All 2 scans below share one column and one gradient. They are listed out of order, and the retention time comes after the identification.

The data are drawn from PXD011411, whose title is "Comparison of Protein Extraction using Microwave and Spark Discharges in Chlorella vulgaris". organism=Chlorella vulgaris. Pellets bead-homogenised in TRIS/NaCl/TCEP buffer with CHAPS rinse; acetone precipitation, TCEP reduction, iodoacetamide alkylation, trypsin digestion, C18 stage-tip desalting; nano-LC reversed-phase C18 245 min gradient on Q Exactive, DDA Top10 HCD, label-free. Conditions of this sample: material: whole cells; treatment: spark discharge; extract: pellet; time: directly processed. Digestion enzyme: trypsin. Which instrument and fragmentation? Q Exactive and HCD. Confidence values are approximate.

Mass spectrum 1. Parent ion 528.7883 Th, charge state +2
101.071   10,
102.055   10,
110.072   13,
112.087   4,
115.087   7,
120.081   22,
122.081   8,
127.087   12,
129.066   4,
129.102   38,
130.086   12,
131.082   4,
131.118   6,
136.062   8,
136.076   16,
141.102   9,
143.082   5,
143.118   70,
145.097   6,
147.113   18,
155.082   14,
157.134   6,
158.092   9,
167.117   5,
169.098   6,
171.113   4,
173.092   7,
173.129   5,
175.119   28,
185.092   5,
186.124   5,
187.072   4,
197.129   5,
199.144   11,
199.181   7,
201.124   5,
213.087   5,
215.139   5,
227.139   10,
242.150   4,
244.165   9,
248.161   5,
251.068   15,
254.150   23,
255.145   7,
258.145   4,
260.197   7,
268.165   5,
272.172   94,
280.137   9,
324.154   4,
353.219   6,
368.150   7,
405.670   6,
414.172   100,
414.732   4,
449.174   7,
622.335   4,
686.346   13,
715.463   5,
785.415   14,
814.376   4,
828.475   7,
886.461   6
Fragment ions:
102.055: Imm-E
112.087: Imm-R-NH3
143.118: a1
158.092: y1-NH3
171.113: b1
175.119: y1
244.165: a2
254.150: b2-H2O
255.145: y2-NH3
258.145: internal-TVG
272.172: y2
353.219: b3-H2O
686.346: y6
785.415: b7
886.461: y8
Candidate: [Carbamidomethyl]-LTVGIEDPR, 0.90
RT: 64.4 min

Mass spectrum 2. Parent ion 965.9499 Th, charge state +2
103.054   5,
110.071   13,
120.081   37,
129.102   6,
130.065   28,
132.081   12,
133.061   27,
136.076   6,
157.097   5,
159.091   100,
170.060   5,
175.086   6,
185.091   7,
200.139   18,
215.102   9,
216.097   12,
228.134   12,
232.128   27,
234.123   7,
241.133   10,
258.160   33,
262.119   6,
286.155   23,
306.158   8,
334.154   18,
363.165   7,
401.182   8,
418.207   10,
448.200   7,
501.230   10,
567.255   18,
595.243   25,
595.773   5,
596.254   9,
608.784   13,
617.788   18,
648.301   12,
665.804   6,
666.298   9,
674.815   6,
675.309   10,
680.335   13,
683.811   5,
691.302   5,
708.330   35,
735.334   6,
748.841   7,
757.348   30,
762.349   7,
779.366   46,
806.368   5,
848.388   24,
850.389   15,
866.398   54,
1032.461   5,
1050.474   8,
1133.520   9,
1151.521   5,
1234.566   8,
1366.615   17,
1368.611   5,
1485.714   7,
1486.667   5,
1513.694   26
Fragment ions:
110.071: Imm-H
120.081: Imm-F
133.061: y1
157.097: internal-SP-CO
159.091: Imm-W
185.091: internal-SP
200.139: a2
215.102: y2-NH3
216.097: internal-TN
228.134: b2
232.128: y2
234.123: internal-NF-CO
258.160: internal-WV-CO
262.119: internal-NF
286.155: internal-WV
306.158: internal-FW-CO
334.154: internal-FW
363.165: internal-TNF
401.182: y3-NH3
418.207: y3
448.200: internal-NFW
501.230: internal-PSTTN
567.255: b11-H2O^2+
595.243: b5
617.788: b12-H2O^2+
648.301: internal-PSTTNF
674.815: b13-H2O^2+
675.309: b13-NH3^2+
680.335: a6
683.811: b13^2+
691.302: b6-NH3
708.330: b6
748.841: b14-NH3^2+
757.348: b14^2+
762.349: b7-NH3
779.366: b7
848.388: b8-H2O
850.389: b15^2+
866.398: b8
1032.461: b10-H2O
1050.474: b10
1133.520: b11-H2O
1151.521: b11
1234.566: b12-H2O
1366.615: b13
1513.694: b14
Candidate: NLDDHLASPSTTNFWVN, 0.99
RT: 113.5 min